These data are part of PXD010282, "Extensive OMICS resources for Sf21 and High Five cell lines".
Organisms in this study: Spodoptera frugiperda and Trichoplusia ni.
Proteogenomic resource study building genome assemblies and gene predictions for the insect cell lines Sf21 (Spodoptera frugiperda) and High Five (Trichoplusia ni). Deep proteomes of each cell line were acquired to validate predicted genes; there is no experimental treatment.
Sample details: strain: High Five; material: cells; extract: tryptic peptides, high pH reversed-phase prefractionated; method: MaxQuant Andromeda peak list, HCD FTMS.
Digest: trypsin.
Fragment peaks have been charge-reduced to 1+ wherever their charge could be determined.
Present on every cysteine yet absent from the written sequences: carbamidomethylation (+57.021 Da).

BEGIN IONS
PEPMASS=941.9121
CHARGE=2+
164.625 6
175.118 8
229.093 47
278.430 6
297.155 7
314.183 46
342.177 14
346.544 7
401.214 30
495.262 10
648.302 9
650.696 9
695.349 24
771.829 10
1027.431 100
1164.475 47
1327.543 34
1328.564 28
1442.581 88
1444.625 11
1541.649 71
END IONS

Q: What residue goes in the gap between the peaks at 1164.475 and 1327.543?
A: Gap of 163.068 observed, consistent with residue mass 163.063 for tyrosine (Y).

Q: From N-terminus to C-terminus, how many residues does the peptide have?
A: Residue count: 16.

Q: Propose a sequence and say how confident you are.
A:
* GGNIVDYHGCDFFPER	0.99

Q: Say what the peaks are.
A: 175.118 (y1), 229.093 (b3), 314.183 (a4), 342.177 (b4), 401.214 (y3), 695.349 (y5), 1027.431 (y8), 1164.475 (y9), 1327.543 (y10), 1442.581 (y11), 1541.649 (y12)

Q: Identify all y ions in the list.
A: y1, y3, y5, y8, y9, y10, y11 and y12.

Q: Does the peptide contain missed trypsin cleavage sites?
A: Missed sites: 0.

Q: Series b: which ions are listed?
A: b3 and b4.

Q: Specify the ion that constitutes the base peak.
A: The annotation at m/z 1027.431 is y8, which stands for the last 8 residues (GCDFFPER), charge 1+.